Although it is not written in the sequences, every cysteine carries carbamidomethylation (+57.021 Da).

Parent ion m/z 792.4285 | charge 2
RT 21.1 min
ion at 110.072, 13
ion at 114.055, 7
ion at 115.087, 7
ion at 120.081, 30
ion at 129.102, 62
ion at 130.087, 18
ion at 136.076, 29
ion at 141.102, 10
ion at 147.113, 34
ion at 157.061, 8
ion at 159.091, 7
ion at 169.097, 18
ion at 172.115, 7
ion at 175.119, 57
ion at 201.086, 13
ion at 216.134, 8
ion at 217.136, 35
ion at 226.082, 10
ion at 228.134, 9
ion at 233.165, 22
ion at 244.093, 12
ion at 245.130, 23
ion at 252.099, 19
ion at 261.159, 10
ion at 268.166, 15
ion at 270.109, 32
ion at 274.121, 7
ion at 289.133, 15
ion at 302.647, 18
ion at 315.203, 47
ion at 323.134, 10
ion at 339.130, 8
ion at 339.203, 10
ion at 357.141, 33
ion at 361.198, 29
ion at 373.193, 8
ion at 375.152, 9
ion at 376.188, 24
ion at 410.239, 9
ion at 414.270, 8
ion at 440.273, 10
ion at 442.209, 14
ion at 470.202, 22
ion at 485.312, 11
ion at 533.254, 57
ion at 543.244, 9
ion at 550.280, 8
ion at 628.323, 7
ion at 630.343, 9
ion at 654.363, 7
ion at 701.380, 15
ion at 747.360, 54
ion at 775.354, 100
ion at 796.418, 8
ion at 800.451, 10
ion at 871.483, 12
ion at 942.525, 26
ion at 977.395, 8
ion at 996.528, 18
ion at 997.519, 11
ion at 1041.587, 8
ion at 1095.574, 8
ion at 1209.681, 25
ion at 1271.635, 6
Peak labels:
m/z 175.119: y1
m/z 440.273: y3
m/z 654.363: y5
m/z 996.528: y8
m/z 1095.574: y9
m/z 261.159: b2
m/z 376.188: b3
m/z 628.323: b11-NH3^2
m/z 233.165: a2
m/z 110.072: imm(H)
m/z 120.081: imm(F)
Candidate peptides:
1. FIDLVNEVVDKHR	near certain, 99%
Formula: C71H114N20O21
Calculated mass: 1582.8467 Da
Precursor error: -2.7 ppm
Intensity explained: 17%
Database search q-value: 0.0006
Protein match: Tripeptidyl-peptidase 2 (LOC100840642, I1ICD4)
Location: 426-438
Observed mass: 1582.842 Da
Order taken from the database: F1-I2, N6-V8, V9-D10, K11-H12

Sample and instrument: The biological source of the sample is Brachypodium distachyon. Recorded for this sample: material: leaf; health: healthy; extract: co-immunoprecipitation eluate, in-gel trypsin digest. Protease used: trypsin. Instrument = Q Exactive HF; fragmentation = HCD.